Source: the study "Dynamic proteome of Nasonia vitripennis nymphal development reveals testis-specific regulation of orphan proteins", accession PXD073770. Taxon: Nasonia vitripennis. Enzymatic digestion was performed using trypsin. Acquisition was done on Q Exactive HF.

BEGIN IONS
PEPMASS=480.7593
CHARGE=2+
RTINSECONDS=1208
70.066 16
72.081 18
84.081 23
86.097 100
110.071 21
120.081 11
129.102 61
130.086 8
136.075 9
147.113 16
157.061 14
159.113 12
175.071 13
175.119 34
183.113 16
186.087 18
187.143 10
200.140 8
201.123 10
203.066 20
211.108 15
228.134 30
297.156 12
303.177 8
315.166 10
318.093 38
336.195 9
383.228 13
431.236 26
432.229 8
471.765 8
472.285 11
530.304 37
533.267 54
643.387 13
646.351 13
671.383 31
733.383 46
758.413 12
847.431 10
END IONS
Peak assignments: imm. L/I at 86.097; y1 at 175.119; a2 at 200.140; b2-NH3 at 211.108; b2 at 228.134; b3-H2O at 297.156; b3 at 315.166; y4 at 533.267; y5 at 646.351; y6 at 733.383; y7 at 847.431
Sequence: LNSITQER [99%]
PTMs: none | Monoisotopic mass: 959.5036 Da | Explained intensity: 40% | Bond coverage: 5 of 7 | Measured neutral mass: 959.504 Da